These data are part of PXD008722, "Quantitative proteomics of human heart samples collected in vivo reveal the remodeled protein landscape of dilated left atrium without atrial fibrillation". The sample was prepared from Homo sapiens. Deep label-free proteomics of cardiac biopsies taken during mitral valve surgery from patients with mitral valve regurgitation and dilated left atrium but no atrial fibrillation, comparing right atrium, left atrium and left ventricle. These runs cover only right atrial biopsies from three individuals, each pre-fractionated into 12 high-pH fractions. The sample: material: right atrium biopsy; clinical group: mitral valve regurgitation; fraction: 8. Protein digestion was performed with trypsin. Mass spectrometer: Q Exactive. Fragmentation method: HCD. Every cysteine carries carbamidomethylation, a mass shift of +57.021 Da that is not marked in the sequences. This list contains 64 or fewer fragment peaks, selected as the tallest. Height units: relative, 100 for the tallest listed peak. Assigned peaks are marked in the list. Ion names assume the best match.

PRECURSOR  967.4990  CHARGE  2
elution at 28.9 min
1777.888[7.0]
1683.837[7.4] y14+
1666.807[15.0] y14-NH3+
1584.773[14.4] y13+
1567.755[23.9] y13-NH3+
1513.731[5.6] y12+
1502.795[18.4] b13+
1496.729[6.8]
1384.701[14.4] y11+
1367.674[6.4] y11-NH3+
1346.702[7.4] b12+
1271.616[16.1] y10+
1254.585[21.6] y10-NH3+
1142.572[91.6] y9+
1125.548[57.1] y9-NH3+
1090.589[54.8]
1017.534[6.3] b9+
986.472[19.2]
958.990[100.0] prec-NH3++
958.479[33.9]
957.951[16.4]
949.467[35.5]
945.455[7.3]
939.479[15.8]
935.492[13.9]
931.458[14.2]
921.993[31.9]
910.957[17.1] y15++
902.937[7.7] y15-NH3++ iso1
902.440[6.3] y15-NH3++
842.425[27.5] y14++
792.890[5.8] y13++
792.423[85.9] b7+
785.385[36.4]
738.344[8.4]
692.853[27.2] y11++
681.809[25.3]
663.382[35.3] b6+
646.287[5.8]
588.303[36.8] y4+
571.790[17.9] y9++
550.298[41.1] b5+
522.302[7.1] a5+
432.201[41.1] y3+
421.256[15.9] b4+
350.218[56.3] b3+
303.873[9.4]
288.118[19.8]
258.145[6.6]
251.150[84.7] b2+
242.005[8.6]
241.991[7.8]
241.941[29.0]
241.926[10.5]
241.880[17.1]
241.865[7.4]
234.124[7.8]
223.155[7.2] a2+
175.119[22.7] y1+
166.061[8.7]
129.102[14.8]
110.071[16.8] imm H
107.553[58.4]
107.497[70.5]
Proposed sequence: LHVAELEPQISERPCR
Assignment confidence: 0.99
Modified residues: only the fixed ones; Formula: C82H136N26O26S; Calculated monoisotopic mass: 1932.9840 Da; Error: -0.3 ppm; Intensity explained: 61%; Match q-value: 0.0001; Protein match: Obscurin (OBSCN, Q5VST9); Position in protein: 1709-1724; Organism: Homo sapiens; Order not shown by the fragments: P8-Q9, I10-E12, P14-C15